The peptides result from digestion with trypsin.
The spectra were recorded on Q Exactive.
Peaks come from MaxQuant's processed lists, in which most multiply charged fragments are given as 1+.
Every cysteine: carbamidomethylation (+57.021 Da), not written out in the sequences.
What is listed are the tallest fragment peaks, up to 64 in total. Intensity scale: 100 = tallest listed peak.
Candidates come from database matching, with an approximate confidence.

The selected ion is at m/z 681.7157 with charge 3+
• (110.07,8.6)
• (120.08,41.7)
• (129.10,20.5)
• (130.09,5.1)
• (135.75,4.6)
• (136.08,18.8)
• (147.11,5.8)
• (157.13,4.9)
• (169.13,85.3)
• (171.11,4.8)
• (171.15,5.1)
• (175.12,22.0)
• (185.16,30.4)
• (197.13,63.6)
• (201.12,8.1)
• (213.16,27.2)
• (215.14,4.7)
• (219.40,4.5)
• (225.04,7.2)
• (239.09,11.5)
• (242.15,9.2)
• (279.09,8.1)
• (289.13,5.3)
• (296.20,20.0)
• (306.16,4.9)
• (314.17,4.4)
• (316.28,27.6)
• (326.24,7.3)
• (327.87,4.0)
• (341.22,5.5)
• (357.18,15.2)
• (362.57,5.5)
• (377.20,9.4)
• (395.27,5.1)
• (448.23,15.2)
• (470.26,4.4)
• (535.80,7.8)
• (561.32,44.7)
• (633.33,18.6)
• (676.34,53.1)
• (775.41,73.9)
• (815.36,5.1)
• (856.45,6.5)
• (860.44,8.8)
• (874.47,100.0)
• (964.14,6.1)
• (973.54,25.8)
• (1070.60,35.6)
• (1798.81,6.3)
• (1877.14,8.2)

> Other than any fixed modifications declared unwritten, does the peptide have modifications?
No.

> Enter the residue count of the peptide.
It contains 19 residues.

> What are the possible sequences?
IVLQDFTGVPVVVDLAAMR
Reliability: 99%

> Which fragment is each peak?
ion	m/z
b8	874.47
internal VP-CO	169.13
y7	775.41
internal VP	197.13
y6	676.34
y5	561.32
immonium F	120.08
b10	1070.60
a2	185.16
b2	213.16
b9	973.54
y1	175.12
internal VPV	296.20
internal LQD	357.18
y4	448.23
y3	377.20
internal LQ	242.15
y10++	535.80
b3	326.24
b8-H2O	856.45
internal VLQ	341.22
y2-NH3	289.13
y2	306.16
internal VVD	314.17